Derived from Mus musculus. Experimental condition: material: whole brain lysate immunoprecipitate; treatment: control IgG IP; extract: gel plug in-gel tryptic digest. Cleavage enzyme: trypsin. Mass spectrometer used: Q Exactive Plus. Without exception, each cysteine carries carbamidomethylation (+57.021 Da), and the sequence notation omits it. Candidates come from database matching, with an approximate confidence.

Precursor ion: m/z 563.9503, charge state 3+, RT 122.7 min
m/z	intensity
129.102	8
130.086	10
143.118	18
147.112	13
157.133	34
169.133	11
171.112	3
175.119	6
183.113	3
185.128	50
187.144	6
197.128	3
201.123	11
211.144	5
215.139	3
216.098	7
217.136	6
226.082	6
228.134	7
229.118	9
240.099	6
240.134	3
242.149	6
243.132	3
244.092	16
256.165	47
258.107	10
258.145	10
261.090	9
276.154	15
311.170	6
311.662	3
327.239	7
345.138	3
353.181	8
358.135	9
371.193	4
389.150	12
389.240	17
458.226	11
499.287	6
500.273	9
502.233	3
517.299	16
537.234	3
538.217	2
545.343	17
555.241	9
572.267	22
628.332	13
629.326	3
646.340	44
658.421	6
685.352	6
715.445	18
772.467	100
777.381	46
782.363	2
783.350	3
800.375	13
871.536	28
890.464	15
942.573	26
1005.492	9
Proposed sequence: LTNENLDLMEQLEK 0.99
Modifications: none | Formula: C71H120N18O27S | Calculated monoisotopic mass: 1688.8291 Da | Precursor error: -0.0 ppm | Matched intensity: 42% | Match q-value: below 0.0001 | Species: Mus musculus
Fragment annotation: 777.381 -> y6, 646.340 -> y5, 572.267 -> b5, 389.240 -> y3, 517.299 -> y4, 890.464 -> y7, 276.154 -> y2, 800.375 -> b7, 147.112 -> y1, 628.332 -> y5-H2O, 389.150 -> internal MEQ, 458.226 -> b4, 130.086 -> y1-NH3, 258.145 -> y2-H2O, 358.135 -> internal NEN, 1005.492 -> y8, 555.241 -> b5-NH3, 500.273 -> y4-NH3, 129.102 -> y1-H2O, 353.181 -> internal EQL-H2O, 187.144 -> a2, 499.287 -> y4-H2O, 311.170 -> b3-H2O, 685.352 -> b6, 371.193 -> internal EQL, 783.350 -> b7-NH3, 345.138 -> internal TNE, 215.139 -> b2, 502.233 -> internal LMEQ, 197.128 -> b2-H2O, 782.363 -> b7-H2O